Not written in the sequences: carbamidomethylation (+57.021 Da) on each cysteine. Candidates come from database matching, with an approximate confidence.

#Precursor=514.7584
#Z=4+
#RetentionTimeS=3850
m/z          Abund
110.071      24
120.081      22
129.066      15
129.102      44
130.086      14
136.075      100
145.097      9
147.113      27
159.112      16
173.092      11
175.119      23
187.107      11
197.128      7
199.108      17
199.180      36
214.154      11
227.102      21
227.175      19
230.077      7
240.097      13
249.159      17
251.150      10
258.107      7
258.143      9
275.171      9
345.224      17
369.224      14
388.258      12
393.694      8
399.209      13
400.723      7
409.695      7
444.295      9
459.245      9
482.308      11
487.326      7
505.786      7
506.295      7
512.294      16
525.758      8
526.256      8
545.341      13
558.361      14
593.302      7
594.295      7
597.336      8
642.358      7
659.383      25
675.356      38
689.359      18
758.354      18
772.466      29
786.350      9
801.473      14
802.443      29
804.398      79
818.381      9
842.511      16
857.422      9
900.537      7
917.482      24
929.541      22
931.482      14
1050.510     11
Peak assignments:
y_1 147.113
y_2 275.171
y_8 1050.510
y_8 2+ 525.758
y_1-H2O 129.102
y_1-NH3 130.086
y_2-NH3 258.143
a_2 249.159
immonium H 110.071
immonium Y 136.075
y_8 2+ iso1 526.256
Call: YLDNIHLHPEEEKYQK (0.90)
PTMs: none; Calculated mass: 2055.0062 Da; Share of listed intensity explained: 25%; Bond coverage: 3 of 15; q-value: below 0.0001; Species: Mus musculus; Residues whose order the peaks leave open: Y1-H8, P9-Y14
Probably co-isolated: EQLNTVGLR/2 at m/z 515.29, with y_1 175.119, b_2 258.107, y_3 345.224, y_4 444.295, y_5 545.341, y_6 659.383, y_7 772.466

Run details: Sample source (organism): Mus musculus. Protein digestion was performed with trypsin. The fragmentation method was HCD, and the measurements were made on Orbitrap Exploris 480.